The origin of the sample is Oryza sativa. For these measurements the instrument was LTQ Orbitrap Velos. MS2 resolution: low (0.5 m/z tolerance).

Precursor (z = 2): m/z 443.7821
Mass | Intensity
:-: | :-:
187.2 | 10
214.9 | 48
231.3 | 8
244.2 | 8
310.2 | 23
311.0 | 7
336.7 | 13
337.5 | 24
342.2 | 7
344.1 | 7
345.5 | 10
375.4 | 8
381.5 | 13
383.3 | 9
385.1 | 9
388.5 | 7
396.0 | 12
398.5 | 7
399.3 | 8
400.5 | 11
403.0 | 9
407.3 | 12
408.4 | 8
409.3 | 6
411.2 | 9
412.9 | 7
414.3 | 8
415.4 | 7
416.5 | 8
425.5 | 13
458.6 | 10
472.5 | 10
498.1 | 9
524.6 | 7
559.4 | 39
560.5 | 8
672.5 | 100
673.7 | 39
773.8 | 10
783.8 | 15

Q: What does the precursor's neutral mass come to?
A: Mass (neutral) 885.550 Da, computed as (m/z − 1.00728) × 2.

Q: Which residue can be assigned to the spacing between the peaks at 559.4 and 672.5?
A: Taking the difference yields 113.1, in agreement with leucine or isoleucine (L/I), residue mass 113.1.

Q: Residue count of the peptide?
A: Number of residues: 7.

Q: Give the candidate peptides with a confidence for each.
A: ITLK[Acetyl]ELK (90%); ITLKELK[Acetyl] (10%)

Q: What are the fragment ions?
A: y4+ 559.4 | y5+ 672.5 | y5++ 336.7 | b2+ 214.9 | b3-H2O+ 310.2 | a2+ 187.2 | y4+ isotope 560.5 | y5+ isotope 673.7

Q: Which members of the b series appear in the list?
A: b2.

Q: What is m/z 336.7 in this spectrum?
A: m/z 336.7 is y5++: the last 5 residues (LKELK), charge 2+.